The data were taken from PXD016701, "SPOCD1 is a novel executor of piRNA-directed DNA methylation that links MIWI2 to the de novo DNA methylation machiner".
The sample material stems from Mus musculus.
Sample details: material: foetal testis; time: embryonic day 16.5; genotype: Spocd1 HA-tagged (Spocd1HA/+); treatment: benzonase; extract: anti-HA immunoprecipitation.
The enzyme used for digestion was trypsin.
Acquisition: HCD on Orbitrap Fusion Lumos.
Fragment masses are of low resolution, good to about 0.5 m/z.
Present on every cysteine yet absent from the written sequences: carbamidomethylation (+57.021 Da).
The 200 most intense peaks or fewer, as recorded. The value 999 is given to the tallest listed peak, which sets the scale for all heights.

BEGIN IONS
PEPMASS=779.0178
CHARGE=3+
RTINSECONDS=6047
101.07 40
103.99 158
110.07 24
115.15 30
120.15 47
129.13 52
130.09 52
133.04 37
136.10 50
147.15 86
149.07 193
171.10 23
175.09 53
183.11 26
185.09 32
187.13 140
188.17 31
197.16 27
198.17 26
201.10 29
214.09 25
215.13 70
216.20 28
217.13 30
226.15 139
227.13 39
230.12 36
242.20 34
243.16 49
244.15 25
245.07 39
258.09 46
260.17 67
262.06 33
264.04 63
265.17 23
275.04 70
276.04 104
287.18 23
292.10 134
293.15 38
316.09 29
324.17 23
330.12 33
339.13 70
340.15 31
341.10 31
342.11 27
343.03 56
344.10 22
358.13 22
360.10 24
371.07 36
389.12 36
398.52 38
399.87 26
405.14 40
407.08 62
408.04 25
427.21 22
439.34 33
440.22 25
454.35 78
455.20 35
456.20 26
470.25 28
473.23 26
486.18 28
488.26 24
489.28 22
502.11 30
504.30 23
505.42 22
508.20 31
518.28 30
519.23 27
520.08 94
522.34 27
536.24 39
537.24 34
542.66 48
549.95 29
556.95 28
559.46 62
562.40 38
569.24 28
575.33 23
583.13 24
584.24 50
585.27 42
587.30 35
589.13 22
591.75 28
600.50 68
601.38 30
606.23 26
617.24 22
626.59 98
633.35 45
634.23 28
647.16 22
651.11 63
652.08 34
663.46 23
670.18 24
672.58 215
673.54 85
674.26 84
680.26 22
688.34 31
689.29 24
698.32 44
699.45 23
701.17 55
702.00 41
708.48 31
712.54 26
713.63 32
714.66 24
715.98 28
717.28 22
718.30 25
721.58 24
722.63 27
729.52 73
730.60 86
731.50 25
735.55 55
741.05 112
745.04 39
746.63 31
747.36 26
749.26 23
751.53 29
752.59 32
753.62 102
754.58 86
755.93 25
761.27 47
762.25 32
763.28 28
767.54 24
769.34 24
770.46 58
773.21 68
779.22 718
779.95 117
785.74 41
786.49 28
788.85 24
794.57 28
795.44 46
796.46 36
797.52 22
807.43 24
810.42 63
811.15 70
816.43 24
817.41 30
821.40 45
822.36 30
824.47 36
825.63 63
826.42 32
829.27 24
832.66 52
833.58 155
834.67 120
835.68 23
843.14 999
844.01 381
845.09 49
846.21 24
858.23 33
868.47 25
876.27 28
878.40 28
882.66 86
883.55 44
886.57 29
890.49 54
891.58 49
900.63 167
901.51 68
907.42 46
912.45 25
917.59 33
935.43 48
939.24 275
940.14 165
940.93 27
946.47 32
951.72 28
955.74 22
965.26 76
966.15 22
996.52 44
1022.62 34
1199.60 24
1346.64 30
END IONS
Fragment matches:
- 103.99: imm(M)
- 120.15: imm(F)
- 136.10: imm(Y)
- 147.15: y1
- 260.17: y2
- 292.10: b2
- 407.08: b3
- 536.24: b4
- 651.11: b5
- 652.08: b5 isotope
- 674.26: y5 or y10^2
- 730.60: y11^2
- 843.14: y13^2
- 876.27: b7
- 900.63: y14^2 or b14-H2O^2
- 1199.60: y9
- 1346.64: y10
Match: MCDEDPQLFTYNFREELK, 99%
Elemental formula: C102H151N25O34S2
Bond coverage: 9 of 17
Protein's organism: Mus musculus
Measured neutral mass: 2334.032 Da
Residues whose order the peaks leave open: M1-C2, P6-Q7, T10-E16